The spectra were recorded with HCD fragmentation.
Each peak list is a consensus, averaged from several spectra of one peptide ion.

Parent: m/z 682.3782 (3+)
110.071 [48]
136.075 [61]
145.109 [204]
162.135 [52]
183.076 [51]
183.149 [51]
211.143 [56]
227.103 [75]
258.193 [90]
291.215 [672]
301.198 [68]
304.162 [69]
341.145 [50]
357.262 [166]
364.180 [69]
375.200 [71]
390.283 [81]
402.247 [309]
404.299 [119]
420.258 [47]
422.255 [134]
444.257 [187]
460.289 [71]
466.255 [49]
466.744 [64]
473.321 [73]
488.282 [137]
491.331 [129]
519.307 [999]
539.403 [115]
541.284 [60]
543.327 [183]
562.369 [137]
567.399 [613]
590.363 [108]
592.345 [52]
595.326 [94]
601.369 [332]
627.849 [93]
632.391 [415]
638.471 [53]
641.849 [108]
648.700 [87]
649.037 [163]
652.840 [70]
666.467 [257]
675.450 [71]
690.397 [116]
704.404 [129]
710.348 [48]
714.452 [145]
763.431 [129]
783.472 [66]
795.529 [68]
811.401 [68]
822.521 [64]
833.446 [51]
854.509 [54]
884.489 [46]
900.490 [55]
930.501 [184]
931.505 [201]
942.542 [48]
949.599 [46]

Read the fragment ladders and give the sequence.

The precursor at m/z 682.3782 with charge 3+ has a neutral mass of 2044.113 Da.

Beginning at water plus a proton (19.018), read the y ions from the C-terminus:
y1 291.215: +272.197 = K(+144.10)
y2 422.255: +131.040 = M
y3 519.307: +97.052 = P
y4 632.391: +113.084 = L/I
y5 763.431: +131.040 = M
y6 900.490: +137.059 = H
Beyond the last y ion, up to the whole peptide (MH+): 1144.63 = an unassigned stretch

b ladder (N-terminus first), start = proton (1.007):
b2 375.200: +374.193 = tentatively E + T, or M + V, after taking off the terminal +144.10, order unknown
b3 488.282: +113.082 = L/I
b4 601.369: +113.087 = L/I
b5 714.452: +113.083 = L/I

Given the precursor mass, the b ion at 714.452 and the y ion at 900.490 break bonds that are 431.19 apart: an unassigned stretch

Partial sequence: [374.193]LLL[431.19]HMLPMK(+144.10). I and L are not distinguished.

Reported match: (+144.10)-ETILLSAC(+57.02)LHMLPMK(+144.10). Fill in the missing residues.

Gap 374.193 -> (+144.10)-ET (374.192)
Gap 431.19 -> SAC(+57.02)L (431.184)
Whole peptide: calculated 2044.113 Da, measured 2044.113.

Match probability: 99%
Assignments: {"imm H": 110.071, "tag ion": 145.109, "y1": 291.215, "b2": 375.200, "y2": 422.255, "a3": 460.289, "b3": 488.282, "y3": 519.307, "b4": 601.369, "y4": 632.391, "b10^2": 641.849, "b5": 714.452, "y5": 763.431, "b6-H2O": 783.472, "b7-H2O": 854.509, "y6": 900.490}